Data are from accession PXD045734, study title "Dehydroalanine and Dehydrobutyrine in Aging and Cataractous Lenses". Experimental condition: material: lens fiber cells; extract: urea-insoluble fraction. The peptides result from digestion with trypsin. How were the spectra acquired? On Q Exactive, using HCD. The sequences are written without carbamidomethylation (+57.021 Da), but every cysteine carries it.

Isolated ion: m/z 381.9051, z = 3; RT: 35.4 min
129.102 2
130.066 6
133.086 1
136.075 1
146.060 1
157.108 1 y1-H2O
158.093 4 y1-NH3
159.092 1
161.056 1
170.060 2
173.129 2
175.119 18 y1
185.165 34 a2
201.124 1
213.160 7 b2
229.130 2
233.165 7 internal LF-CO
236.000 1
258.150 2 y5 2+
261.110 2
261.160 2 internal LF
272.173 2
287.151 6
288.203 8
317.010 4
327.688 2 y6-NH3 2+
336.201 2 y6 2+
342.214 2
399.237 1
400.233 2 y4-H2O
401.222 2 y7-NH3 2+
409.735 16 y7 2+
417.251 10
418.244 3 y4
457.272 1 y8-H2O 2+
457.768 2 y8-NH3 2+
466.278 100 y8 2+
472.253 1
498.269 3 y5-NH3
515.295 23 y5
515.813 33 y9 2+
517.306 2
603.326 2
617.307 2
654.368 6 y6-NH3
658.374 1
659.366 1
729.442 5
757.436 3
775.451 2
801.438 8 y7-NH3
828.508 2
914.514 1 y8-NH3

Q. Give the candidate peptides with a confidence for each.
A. LVLFRPGSVR - almost certain

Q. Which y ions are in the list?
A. y1, y4, y5, y6, y7, y8 and y9.

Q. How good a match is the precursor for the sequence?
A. Calculated m/z: 381.9047; error: +0.9 ppm.

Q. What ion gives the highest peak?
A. The ion y8 2+ gives the peak at m/z 466.278; it corresponds to the last 8 residues (LFRPGSVR), charge 2+.